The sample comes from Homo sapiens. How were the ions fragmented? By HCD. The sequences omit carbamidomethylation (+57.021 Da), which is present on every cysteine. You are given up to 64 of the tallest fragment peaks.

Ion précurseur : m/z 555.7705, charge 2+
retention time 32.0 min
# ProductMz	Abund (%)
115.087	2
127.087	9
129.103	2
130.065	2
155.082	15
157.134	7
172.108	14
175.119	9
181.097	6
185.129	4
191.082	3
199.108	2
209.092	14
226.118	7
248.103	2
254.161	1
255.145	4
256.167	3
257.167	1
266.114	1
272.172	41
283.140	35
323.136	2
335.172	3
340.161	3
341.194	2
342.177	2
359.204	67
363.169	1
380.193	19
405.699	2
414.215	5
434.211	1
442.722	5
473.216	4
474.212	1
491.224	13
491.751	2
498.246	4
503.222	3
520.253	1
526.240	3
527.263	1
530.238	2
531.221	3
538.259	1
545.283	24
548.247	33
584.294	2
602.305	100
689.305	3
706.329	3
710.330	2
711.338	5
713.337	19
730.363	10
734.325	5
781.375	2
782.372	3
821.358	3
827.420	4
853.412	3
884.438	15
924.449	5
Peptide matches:
  EPGPQGWSPR (confident, 99%)
Precursor error: +0.9 ppm | Share of listed intensity explained: 82% | Bond coverage: 8 of 9
Marked peaks:
127.087	PG-CO internal
155.082	PG internal
175.119	y1
199.108	a2
209.092	b2-H2O
226.118	PQ internal
254.161	y2-H2O
255.145	y2-NH3
266.114	b3-H2O
272.172	y2
283.140	GPQ internal
340.161	GPQG internal
341.194	y3-H2O
342.177	y3-NH3
359.204	y3
363.169	b4-H2O
380.193	PGPQ internal
405.699	y7-NH3^2
414.215	y7^2
434.211	y8-NH3^2
442.722	y8^2
491.224	b5-H2O
545.283	y4
548.247	b6-H2O
584.294	y5-H2O
602.305	y5
713.337	y6-NH3
730.363	y6
734.325	b7-H2O
821.358	b8-H2O
827.420	y7
884.438	y8